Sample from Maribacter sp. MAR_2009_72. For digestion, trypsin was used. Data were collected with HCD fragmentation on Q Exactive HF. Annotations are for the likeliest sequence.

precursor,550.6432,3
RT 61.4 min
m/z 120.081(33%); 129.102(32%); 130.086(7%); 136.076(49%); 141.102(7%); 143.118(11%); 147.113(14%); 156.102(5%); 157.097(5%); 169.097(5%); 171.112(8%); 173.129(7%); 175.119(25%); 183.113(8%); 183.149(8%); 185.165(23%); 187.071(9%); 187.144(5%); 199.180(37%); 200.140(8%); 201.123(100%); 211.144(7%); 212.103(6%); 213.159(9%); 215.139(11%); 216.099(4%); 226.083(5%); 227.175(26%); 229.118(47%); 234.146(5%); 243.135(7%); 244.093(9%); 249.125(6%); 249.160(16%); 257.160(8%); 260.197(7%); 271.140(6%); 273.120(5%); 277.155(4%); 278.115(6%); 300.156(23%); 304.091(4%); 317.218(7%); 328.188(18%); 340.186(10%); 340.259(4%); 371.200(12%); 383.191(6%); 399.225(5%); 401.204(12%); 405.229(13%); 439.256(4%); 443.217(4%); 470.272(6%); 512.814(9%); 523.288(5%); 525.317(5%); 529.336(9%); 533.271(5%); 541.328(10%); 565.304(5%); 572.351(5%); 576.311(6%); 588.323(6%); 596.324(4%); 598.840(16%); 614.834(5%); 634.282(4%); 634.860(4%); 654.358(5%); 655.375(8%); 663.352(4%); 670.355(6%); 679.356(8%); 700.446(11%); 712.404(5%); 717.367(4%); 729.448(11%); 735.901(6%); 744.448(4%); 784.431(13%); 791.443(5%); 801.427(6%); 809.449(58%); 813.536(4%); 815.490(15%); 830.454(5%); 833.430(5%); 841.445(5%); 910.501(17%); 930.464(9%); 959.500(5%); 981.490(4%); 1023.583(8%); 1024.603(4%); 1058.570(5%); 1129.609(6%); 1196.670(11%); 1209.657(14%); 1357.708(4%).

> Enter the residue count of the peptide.
Its length is 15 residues.

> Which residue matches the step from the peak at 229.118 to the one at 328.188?
Observed 99.070, residue mass 99.068, matched to valine (V).

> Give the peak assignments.
y1+: 147.11
y2+: 234.15
y3+: 371.20
y4+: 470.27
y5++: 300.16
y6+: 712.40
y7+: 809.45
y7++: 405.23
y8+: 910.50
y9+: 1023.58
y11+: 1209.66
b2+: 229.12
b3+: 328.19
y1-H2O+: 129.10
y1-NH3+: 130.09
y7-H2O+: 791.44
y11-H2O++: 596.32
a2+: 201.12
internal PLE: 340.19
internal VIGE: 399.23
internal GELT: 401.20
internal PLEV: 439.26
internal PLEVH: 576.31

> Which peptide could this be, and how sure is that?
DIVIGELTPLEVHSK - confident

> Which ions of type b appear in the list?
b2 and b3.

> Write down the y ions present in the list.
y1, y2, y3, y4, y5, y6, y7, y8, y9 and y11.